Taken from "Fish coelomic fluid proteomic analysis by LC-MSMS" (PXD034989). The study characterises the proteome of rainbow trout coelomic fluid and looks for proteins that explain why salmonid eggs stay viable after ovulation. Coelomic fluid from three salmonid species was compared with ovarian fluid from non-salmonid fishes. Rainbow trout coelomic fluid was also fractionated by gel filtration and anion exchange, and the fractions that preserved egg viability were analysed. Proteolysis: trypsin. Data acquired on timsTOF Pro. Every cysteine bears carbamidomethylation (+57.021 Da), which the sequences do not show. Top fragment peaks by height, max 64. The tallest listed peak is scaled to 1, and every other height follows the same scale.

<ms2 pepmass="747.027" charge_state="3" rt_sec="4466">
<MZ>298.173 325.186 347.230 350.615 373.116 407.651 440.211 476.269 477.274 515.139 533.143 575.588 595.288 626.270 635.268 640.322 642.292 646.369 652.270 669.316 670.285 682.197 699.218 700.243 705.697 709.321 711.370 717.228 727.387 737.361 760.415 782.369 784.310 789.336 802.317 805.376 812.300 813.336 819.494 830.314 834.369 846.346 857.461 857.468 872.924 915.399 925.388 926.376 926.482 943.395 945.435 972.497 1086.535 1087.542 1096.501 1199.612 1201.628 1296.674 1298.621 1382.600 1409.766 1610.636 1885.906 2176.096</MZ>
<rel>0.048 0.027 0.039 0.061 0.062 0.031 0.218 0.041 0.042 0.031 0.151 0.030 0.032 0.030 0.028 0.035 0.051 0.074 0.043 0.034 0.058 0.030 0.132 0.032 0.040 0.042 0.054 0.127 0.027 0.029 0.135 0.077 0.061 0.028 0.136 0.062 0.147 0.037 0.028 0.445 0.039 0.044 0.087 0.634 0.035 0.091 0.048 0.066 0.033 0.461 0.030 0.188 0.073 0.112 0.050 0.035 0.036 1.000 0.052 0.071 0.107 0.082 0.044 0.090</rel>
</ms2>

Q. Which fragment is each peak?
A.
347.230: y3+ +TVK
476.269: y4+ +E
646.369: y6+ +GL
760.415: y7+ +N
857.468: y8+ +P
972.497: y9+ +D
1086.535: y10+ +N
1199.612: y11+ +L
1296.674: y12+ +P
1409.766: y13+ +L
373.116: b3+ +CPD
533.143: b4+ +C
717.228: b6+ +PS
830.314: b7+ +L
943.395: b8+ +L
1382.600: b12+
640.322: y12-NH3++
515.139: b4-H2O+
699.218: b6-H2O+
812.300: b7-H2O+
925.388: b8-H2O+
802.317: a7+
915.399: a8+
298.173: PSL internal
325.186: PLN internal
440.211: PLND internal
670.285: PDCPSL internal

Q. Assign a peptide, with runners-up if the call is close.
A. CPDCPSLLPLNDPNGLETVK
Assignment confidence: 99%

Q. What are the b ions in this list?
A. b3, b4, b6, b7, b8 and b12.

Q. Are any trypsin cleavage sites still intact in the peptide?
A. There are none.